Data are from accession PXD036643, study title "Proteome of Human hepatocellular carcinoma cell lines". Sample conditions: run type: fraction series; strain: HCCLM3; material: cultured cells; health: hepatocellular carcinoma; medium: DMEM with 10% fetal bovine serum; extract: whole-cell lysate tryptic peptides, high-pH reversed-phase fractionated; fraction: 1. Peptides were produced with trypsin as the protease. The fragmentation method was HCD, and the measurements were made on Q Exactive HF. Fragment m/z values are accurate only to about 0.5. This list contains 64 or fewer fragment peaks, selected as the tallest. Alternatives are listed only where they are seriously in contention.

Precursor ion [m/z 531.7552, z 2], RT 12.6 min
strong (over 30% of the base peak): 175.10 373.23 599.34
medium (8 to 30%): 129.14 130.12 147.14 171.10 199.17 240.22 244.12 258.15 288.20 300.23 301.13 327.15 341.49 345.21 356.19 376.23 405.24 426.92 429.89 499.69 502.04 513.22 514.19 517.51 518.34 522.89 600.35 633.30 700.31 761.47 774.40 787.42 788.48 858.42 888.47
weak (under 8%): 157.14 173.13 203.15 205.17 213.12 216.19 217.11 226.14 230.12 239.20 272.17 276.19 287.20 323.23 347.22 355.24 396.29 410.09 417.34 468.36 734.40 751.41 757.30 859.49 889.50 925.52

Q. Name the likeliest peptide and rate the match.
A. SSTSTPEPTR (prob. 0.99)

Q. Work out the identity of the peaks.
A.
m/z 147.14: a2
m/z 175.10: y1 or b2
m/z 258.15: b3-H2O or y2-H2O
m/z 300.23: y5++
m/z 345.21: b4-H2O
m/z 355.24: y3-H2O
m/z 356.19: y3-NH3
m/z 373.23: y3
m/z 522.89: parent-H2O++
m/z 599.34: y5
m/z 600.35: y5 isotope
m/z 700.31: y6
m/z 787.42: y7 or b8
m/z 888.47: y8
m/z 889.50: y8 isotope

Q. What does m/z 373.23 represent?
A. m/z 373.23 is labelled y3, which refers to the last 3 residues (PTR), charge 1+.

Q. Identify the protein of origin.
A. Protein enabled homolog (ENAH, Q8N8S7), residues 485 to 494.